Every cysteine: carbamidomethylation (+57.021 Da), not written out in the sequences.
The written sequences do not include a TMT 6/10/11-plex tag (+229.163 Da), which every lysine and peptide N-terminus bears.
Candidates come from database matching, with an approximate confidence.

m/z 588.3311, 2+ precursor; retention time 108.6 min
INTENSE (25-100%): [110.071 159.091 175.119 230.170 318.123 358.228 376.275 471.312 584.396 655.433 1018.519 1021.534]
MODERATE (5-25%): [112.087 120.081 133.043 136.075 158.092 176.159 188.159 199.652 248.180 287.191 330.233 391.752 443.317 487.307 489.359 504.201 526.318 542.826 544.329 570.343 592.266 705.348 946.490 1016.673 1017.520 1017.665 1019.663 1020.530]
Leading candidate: GALLAWCR
Probability correct: 99%
Calculated monoisotopic mass: 1174.6484 Da | Precursor mass error: -0.6 ppm | Bonds covered: 6 of 7 | From protein: MICAL-like protein 1 (Micall1, Q8BGT6) | Position in protein: 6-13 | Protein's organism: Mus musculus | Neutral mass: 1174.648 Da | Stretches of unproven order: W6-C7
Peaks accounted for:
* 230.17 = cleaved tag
* 655.43 = b5
* 159.09 = imm W
* 584.40 = b4
* 175.12 = y1
* 471.31 = b3
* 318.12 = y2-17
* 358.23 = b2
* 133.04 = imm C(cam)
* 330.23 = a2
* 443.32 = a3
* 158.09 = y1-17
* 287.19 = b1
* 112.09 = imm R-17
* 504.20 = y3-17
* 592.27 = y4
* 705.35 = y5

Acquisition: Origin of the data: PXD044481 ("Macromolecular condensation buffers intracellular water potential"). Sample origin: Mus musculus. Conditions of this sample: material: primary lung fibroblasts; tmt channels: control, hypoosmotic, hyperosmotic, low temperature, high temperature (duplicates) mixed in one run. Enzyme used for proteolysis: trypsin. Measured on Q Exactive (HCD).